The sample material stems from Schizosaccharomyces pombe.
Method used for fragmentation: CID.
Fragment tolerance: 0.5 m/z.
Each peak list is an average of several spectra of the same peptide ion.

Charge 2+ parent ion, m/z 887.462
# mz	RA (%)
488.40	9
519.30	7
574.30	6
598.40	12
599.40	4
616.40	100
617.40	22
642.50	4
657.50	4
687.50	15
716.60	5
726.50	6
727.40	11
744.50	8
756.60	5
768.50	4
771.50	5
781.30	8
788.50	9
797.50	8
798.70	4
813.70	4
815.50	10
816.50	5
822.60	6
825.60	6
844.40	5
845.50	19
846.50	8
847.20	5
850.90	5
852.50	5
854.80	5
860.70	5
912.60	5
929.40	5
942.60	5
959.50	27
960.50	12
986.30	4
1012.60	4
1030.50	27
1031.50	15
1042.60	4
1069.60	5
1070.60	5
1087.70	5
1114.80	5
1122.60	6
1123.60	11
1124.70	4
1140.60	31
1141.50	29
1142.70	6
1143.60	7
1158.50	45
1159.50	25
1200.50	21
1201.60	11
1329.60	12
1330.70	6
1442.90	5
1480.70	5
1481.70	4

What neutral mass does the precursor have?
1772.909 Da = 2 × (m/z − 1.00728).

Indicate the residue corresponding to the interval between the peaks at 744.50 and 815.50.
The gap is 71.00, which matches alanine (A), residue mass 71.04.

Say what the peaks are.
519.30  y5
574.30  b5
598.40  y6-H2O
616.40  y6
617.40  y6 iso1
687.50  y7
726.50  b7-H2O
744.50  b7
771.50  y8-NH3
788.50  y8
797.50  b8-H2O
815.50  b8
816.50  b8 iso1
845.50  y9
846.50  y9 iso1
912.60  b9-NH3
929.40  b9
942.60  y10-NH3
959.50  y10
960.50  y10 iso1
1012.60  y11-H2O
1030.50  y11
1031.50  y11 iso1
1069.60  b11-H2O
1070.60  b11-NH3
1087.70  b11
1140.60  b12-H2O
1143.60  y12
1158.50  b12
1159.50  b12 iso1
1200.50  y13
1201.60  y13 iso1
1329.60  y14
1330.70  y14 iso1
1442.90  y15
1480.70  b16
1481.70  b16 iso1

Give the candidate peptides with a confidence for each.
* SPFIEGLANGTAPPGAFK (near certain, 99%)